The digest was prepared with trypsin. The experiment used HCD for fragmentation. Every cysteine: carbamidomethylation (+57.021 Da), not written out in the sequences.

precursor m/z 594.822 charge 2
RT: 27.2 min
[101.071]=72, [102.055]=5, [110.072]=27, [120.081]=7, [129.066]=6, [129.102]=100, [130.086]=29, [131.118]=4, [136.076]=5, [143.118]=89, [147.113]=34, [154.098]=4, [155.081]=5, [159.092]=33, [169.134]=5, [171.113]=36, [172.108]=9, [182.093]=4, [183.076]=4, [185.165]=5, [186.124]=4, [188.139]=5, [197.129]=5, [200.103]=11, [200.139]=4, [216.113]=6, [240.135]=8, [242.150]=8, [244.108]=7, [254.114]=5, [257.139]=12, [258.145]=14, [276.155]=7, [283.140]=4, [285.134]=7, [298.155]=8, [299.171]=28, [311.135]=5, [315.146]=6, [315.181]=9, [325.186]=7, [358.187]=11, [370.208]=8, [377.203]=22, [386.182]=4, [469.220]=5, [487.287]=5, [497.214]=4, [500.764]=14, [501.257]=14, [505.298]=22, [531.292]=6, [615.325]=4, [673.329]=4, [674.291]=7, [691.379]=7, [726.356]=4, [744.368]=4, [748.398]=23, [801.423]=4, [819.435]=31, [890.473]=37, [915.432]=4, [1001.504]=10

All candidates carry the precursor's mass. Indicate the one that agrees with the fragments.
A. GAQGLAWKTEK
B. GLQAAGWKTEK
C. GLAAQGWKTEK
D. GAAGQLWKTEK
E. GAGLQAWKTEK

B, GLQAAGWKTEK. Totals of matched b and y ions: 6 for A, 11 for B, 8 for C, 7 for D and 8 for E.

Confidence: 99%
Fragment ions: 147.113 -> y1; 276.155 -> y2; 377.203 -> y3; 505.298 -> y4; 691.379 -> y5; 748.398 -> y6; 819.435 -> y7; 890.473 -> y8; 171.113 -> b2; 299.171 -> b3; 370.208 -> b4; 129.102 -> y1-H2O; 130.086 -> y1-NH3; 258.145 -> y2-H2O; 487.287 -> y4-H2O; 801.423 -> y7-H2O; 1001.504 -> y9-NH3; 500.764 -> y9-H2O 2+; 501.257 -> y9-NH3 2+; 143.118 -> a2; 129.066 -> internal AG; 172.108 -> internal QA-CO; 200.103 -> internal QA; 216.113 -> internal GW-CO; 242.150 -> internal LQ; 244.108 -> internal GW; 315.146 -> internal AGW; 315.181 -> internal WK; 386.182 -> internal AAGW; 101.071 -> immonium Q; 102.055 -> immonium E; 159.092 -> immonium W